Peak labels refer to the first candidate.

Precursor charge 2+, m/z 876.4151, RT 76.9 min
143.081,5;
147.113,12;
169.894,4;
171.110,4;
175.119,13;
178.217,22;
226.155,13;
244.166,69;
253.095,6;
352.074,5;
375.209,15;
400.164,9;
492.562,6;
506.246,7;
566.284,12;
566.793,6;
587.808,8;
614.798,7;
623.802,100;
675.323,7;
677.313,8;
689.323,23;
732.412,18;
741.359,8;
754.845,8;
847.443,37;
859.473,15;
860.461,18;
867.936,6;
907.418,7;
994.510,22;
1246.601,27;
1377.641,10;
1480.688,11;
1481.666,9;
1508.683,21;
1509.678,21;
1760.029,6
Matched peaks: 147.113 (y1); 244.166 (y2); 375.209 (y3); 506.246 (y4); 732.412 (b6); 847.443 (b7); 994.510 (b8); 566.284 (b9²⁺); 1246.601 (b10); 623.802 (b10²⁺); 1377.641 (b11); 689.323 (b11²⁺); 1508.683 (b12); 754.845 (b12²⁺); 226.155 (y2-H2O); 614.798 (b10-H2O²⁺); 1480.688 (a12); 253.095 (int(HD)); 400.164 (int(DFH)); 1509.678 (b12+i)
Putative peptide: RVFITDDFHDMMPK - 99%
Mods: none
Chemical formula: C78H118N20O22S2
Calculated monoisotopic mass: 1750.8171 Da
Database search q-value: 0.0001
From protein: Endoplasmin (HSP90B1, P14625)
Species: Homo sapiens
Observed mass: 1750.816 Da

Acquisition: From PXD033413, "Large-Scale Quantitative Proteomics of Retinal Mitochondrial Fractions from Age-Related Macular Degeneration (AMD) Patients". Species: Homo sapiens. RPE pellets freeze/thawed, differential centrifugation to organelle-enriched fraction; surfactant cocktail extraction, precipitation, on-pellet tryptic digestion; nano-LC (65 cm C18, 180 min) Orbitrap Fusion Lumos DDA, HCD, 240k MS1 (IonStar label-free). Sample conditions: material: retinal pigment epithelium, organelle-enriched fraction; clinical group: no AMD (Minnesota Grading System stage 1). The digestion used trypsin. Instrument = Orbitrap Fusion Lumos.